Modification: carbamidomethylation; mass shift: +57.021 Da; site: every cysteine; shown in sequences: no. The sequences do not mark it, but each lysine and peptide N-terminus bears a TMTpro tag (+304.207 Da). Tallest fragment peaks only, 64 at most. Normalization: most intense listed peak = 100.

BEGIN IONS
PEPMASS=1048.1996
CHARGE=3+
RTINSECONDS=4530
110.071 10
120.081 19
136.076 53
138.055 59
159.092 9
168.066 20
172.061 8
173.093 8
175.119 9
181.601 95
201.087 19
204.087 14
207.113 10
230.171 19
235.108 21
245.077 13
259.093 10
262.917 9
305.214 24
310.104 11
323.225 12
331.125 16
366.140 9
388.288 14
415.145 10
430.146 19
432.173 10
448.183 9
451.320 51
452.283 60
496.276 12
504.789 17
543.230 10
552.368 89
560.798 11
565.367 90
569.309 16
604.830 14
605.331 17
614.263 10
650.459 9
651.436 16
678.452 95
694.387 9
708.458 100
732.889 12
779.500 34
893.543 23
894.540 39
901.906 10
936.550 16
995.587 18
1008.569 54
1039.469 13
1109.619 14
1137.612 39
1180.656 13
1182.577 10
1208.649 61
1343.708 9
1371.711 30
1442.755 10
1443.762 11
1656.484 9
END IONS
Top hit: FLITNDEAYAEEFGNETWGVTK
Match confidence: 99%
Elemental formula: C131[13C]14H214N28[15N]4O45
Precursor mass error: -0.7 ppm
Explained intensity: 67%
Bond coverage: 16 of 21
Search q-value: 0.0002
Source protein: Calreticulin (Calr, P14211)
Position in protein: 330-351
Measured neutral mass: 3141.577 Da
Cleavage: one end was not made by the enzyme
Residues whose order the peaks leave open: E11-E16
Annotated peaks: 120.081 (imm F); 136.076 (imm Y); 159.092 (imm W); 173.093 (int. EA-CO); 201.087 (int. EA); 207.113 (int. AY-CO); 235.108 (int. AY); 245.077 (int. DE); 259.093 (int. EE); 305.214 (cleaved tag); 331.125 (int. TND); 448.183 (int. EFGN); 451.320 (y1); 452.283 (b1); 552.368 (y2); 565.367 (b2); 650.459 (a3); 651.436 (y3); 678.452 (b3); 708.458 (y4); 779.500 (b4); 893.543 (b5); 894.540 (y5); 995.587 (y6); 1008.569 (b6); 1109.619 (a7); 1137.612 (b7); 1180.656 (a8); 1208.649 (b8); 1371.711 (b9); 1442.755 (b10); 1443.762 (b10 M+1)

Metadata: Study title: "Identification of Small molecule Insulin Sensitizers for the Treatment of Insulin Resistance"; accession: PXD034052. The sample under study is from Mus musculus. Sample details: multiplex: pooled TMTpro-16plex channels of mixed experimental conditions. Digestion: trypsin. The spectra come from Orbitrap Eclipse, and fragmentation was by HCD.